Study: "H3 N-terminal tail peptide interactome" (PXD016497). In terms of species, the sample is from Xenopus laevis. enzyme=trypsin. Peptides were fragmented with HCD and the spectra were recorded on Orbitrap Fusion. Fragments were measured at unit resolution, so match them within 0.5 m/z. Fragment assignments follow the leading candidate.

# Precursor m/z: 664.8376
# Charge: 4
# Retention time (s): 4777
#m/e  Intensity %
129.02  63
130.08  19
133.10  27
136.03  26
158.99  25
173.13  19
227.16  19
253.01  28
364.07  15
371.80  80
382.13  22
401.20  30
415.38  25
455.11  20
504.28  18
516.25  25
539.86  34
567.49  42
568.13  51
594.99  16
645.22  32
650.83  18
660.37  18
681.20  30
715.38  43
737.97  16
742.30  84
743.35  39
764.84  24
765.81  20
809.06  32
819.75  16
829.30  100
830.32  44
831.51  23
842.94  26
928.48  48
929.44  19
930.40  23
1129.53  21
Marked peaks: Imm-W (158.99) | b2 (253.01) | b3-H2O (364.07) | y6++ (371.80) | b3 (382.13) | y3 (401.20) | y7++ (415.38) | y4 (516.25) | b4 (568.13) | y5 (645.22) | precursor-H2O++++ (660.37) | b5 (681.20) | b11++ (715.38) | y6 (742.30) | y6 isotope (743.35) | b12++ (764.84) | y7 (829.30) | y7 isotope (830.32) | y8 (928.48) | y8 isotope (929.44) | y19-NH3++ or y19-H2O++ (1129.53)
ID: HDEWIKFDDDKVSIVSPEDILR
Assignment confidence: very strong, 99%
Backbone bonds with an ion: 12 of 21 | Protein match: Ubiquitin carboxyl-terminal hydrolase (usp14.S, Q641D7) | Observed mass: 2655.321 Da | Stretches of unproven order: H1-D2, K6-K11, S13-I14, I20-R22